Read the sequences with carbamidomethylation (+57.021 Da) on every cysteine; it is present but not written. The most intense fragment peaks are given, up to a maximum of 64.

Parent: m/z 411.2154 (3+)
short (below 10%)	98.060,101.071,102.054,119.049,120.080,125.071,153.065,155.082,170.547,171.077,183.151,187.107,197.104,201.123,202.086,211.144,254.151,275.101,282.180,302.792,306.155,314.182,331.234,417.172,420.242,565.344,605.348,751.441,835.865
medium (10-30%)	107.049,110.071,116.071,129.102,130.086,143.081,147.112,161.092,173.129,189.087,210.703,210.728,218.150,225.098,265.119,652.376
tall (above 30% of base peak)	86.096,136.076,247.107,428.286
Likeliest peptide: EYSTVSHPIAK (0.99)
Modified residues: none | Calculated monoisotopic mass: 1230.6245 Da | Precursor error: -0.1 ppm | Bonds covered: 7 of 10 | Source protein: Versican core protein (VCAN, P13611) | Species: Homo sapiens | Residues whose order the peaks leave open: E1-T4
Labelled peaks: 86.096 imm. L/I, 102.054 a1, 110.071 imm. H, 129.102 y1-H2O, 130.086 y1-NH3, 136.076 imm. Y, 147.112 y1, 161.092 int ST-CO, 171.077 int ST-H2O, 183.151 int PI-CO, 187.107 int VS, 189.087 int ST, 197.104 int SH-CO, 201.123 y2-NH3, 211.144 int PI, 218.150 y2, 225.098 int SH, 265.119 a2, 275.101 b2-H2O, 282.180 int PIA, 331.234 y3, 428.286 y4, 565.344 y5, 652.376 y6, 751.441 y7

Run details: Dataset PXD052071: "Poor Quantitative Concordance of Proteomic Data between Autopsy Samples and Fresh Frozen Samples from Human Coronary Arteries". Derived from Homo sapiens. Recorded for this sample: material: left anterior descending coronary artery, proximal segment. Digestion protease: trypsin. The spectra come from Q Exactive HF, and fragmentation was by HCD.